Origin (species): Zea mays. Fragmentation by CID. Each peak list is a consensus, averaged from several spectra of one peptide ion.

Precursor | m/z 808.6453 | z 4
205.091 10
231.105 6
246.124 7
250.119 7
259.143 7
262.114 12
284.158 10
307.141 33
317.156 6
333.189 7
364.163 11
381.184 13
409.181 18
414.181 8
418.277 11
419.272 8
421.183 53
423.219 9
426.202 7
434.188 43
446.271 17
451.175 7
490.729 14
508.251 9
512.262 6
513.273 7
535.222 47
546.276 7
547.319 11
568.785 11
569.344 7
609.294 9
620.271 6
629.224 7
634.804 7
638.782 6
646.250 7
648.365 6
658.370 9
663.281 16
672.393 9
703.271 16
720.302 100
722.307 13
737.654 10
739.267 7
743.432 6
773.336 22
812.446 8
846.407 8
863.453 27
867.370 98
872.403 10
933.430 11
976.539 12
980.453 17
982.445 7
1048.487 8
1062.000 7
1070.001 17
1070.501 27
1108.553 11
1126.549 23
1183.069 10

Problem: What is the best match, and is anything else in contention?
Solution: KFGITTSQIC(cam)MVGDRLDTDILFGQNGGC(cam)K
Assignment confidence: 0.99

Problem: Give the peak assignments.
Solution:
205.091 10 int(FG)
231.105 6 ?
246.124 7 ?
250.119 7 ?
259.143 7 b2-NH3
262.114 12 ?
284.158 10 ?
307.141 33 y2
317.156 6 ?
333.189 7 b3
364.163 11 y3
381.184 13 ?
409.181 18 ?
414.181 8 ?
418.277 11 a4
419.272 8 ?
421.183 53 y4
423.219 9 ?
426.202 7 ?
434.188 43 y8 2+
446.271 17 b4
451.175 7 ?
490.729 14 y9 2+
508.251 9 ?
512.262 6 ?
513.273 7 ?
535.222 47 y5
546.276 7 ?
547.319 11 b5
568.785 11 b10 2+
569.344 7 ?
609.294 9 ?
620.271 6 ?
629.224 7 ?
634.804 7 ?
638.782 6 ?
646.250 7 y6-NH3
648.365 6 b6
658.370 9 ?
663.281 16 y6
672.393 9 ?
703.271 16 y7-NH3
720.302 100 y7
722.307 13 ?
737.654 10 ?
739.267 7 ?
743.432 6 ?
773.336 22 ?
812.446 8 ?
846.407 8 ?
863.453 27 b8
867.370 98 y8
872.403 10 ?
933.430 11 y17 2+
976.539 12 b9
980.453 17 y9
982.445 7 ?
1048.487 8 y19 2+
1062.000 7 ?
1070.001 17 b19 2+
1070.501 27 b19 2+ isotope
1108.553 11 ?
1126.549 23 b20 2+
1183.069 10 ?

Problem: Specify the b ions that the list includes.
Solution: b3, b4, b5, b6, b8, b9, b10, b19 and b20.

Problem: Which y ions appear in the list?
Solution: y2, y3, y4, y5, y6, y7, y8, y9, y17 and y19.